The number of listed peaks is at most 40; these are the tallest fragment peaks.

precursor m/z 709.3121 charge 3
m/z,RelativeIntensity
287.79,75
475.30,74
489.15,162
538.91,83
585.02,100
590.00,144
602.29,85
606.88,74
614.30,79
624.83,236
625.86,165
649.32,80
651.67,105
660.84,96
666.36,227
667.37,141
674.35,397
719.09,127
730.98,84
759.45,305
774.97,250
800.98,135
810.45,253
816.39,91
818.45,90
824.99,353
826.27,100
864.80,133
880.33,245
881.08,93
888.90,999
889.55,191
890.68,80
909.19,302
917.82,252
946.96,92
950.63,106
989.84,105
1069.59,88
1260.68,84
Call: WYQMGIVSWGEGC[Carbamidomethyl]D[Dehydrated]RDGK
Certainty: 0.45
Alternatives: WYQMGIVS[Dehydrated]WGEGC[Carbamidomethyl]DRDGK, probability 0.25; WYQMGIVSWGE[Dehydrated]GC[Carbamidomethyl]DRDGK, probability 0.10; WYQMGIVSWGEGC[Carbamidomethyl]DRD[Dehydrated]GK, probability 0.10
The fragments leave the site open.
Measured neutral mass: 2124.914 Da
What each peak is for the first candidate: y4 = 475.30; y11^2 = 624.83; b5-NH3 = 649.32; b5 = 666.36; y12^2 = 674.35; y13^2 = 730.98; y14^2 = 759.45; y15^2 = 824.99; b14^2 = 826.27; y16^2 = 888.90

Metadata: Organism: Homo sapiens. Plasma immunodepleted of 14 abundant proteins (MARS-14), acetone precipitated, S-Trap trypsin digestion; nanoLC (125 min gradient, C18) on Orbitrap Elite, label-free quantification with MaxQuant. Conditions of this sample: material: blood plasma, immunodepleted of 14 abundant proteins. Digestion: trypsin. The peptide ions were fragmented by CID; the mass spectrometer was LTQ Orbitrap Elite. Low-resolution MS/MS; allow 0.5 m/z on fragment masses.